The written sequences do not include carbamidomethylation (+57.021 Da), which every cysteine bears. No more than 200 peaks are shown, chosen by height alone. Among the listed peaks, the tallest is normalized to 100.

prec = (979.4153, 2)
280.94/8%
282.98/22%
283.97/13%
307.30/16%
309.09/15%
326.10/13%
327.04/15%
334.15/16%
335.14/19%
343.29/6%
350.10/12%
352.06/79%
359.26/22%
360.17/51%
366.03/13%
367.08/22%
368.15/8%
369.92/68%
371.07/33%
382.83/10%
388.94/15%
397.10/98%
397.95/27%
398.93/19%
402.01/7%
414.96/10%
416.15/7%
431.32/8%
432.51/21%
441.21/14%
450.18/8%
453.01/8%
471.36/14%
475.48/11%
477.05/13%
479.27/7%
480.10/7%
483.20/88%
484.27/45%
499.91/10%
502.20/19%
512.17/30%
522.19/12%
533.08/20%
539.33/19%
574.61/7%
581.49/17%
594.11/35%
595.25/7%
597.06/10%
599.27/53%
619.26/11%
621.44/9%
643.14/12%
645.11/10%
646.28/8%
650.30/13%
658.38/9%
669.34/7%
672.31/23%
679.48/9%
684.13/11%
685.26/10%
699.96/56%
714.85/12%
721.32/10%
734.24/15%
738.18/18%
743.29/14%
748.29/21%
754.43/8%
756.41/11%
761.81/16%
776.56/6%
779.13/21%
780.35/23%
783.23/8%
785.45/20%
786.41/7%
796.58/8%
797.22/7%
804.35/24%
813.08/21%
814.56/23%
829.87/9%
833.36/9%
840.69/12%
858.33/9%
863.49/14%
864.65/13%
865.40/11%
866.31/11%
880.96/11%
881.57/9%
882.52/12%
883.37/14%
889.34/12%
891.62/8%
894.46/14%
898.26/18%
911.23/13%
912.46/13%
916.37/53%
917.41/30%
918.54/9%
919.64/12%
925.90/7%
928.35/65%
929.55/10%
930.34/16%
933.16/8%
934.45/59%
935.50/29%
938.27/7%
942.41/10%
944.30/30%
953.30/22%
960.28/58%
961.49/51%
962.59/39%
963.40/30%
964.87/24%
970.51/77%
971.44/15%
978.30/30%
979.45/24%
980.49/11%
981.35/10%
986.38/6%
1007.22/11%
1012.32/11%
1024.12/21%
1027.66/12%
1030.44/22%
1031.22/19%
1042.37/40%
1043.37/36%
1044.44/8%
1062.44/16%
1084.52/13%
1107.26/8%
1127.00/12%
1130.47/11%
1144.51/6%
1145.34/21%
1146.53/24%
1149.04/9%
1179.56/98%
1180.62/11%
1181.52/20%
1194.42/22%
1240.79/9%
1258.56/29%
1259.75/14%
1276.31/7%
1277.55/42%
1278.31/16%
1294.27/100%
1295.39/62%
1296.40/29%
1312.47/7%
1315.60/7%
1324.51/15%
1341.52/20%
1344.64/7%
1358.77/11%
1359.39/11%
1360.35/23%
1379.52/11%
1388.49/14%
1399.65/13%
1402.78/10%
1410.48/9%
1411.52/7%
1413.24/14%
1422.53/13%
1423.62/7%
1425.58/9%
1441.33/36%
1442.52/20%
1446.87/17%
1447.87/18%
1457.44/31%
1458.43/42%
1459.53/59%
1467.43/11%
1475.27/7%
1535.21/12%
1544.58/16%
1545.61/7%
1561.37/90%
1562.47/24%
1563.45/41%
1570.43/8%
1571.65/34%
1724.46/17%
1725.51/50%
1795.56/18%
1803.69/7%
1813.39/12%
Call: (+27.99)-GNTSLYDHNNNTSDYSK - favoured
Precursor neutral mass: 1956.816 Da
Marked peaks: y3 (397.10); y4 (512.17); y5 (599.27); y6 (699.96); y8 (928.35); y9 (1042.37); y10 (1179.56); y11 (1294.27); y12 (1457.44); y13 (1570.43); b7 (779.13); b8 (916.37); b9 (1030.44); b10 (1144.51); b11 (1258.56); b12 (1359.39); b14 (1561.37); y7-NH3 (797.22); y11-H2O (1276.31); b3-H2O (282.98); b4-H2O (369.92); b5-H2O (483.20); b8-H2O (898.26); b9-H2O (1012.32); b12-H2O (1341.52); b14-NH3 (1544.58); precursor-H2O 2+ (970.51); y3 isotope (397.95); b8 isotope (917.41); y8 isotope (929.55); y10 isotope (1180.62); b11 isotope (1259.75); y11 isotope (1295.39); b14-NH3 isotope (1545.61); b14 isotope (1562.47)

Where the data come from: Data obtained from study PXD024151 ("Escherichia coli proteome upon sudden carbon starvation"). Sample origin: Escherichia coli. Experimental condition: material: cells. Proteolysis: trypsin. Instrument = LTQ Orbitrap Elite; fragmentation = CID. Expect fragment mass errors of up to 0.5 m/z.